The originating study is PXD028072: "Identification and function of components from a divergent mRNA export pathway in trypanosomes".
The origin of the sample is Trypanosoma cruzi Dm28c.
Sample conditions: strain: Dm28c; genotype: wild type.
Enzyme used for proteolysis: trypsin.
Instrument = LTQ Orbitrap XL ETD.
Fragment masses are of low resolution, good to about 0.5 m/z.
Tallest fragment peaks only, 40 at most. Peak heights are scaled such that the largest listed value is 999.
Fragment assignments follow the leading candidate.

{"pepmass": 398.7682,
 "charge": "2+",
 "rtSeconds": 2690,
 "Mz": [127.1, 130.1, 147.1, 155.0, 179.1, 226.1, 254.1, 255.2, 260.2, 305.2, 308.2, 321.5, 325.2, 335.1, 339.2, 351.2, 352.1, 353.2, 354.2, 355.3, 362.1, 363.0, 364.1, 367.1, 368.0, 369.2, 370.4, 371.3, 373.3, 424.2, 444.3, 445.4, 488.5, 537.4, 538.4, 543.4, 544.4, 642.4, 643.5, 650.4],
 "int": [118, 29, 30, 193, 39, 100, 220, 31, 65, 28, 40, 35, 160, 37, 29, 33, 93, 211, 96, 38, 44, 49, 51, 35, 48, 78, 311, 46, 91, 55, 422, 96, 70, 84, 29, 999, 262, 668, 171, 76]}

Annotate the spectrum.
y1 +K 147.1, y2 +L 260.2, y3 +I 373.3, y4 +A 444.3, y5 +V 543.4, y6 +V 642.4, y7(2+) +P 370.4, b2 +GP 155.0, b3 +V 254.1, b4 +V 353.2, b5 +A 424.2, b6 +I 537.4, b7 +L 650.4, y1-NH3 130.1, a2 127.1, a3 226.1, a4 325.2, y4+i 445.4, b6+i 538.4, y5+i 544.4, y6+i 643.5

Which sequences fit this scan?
{"GPVVAILK": "95%"}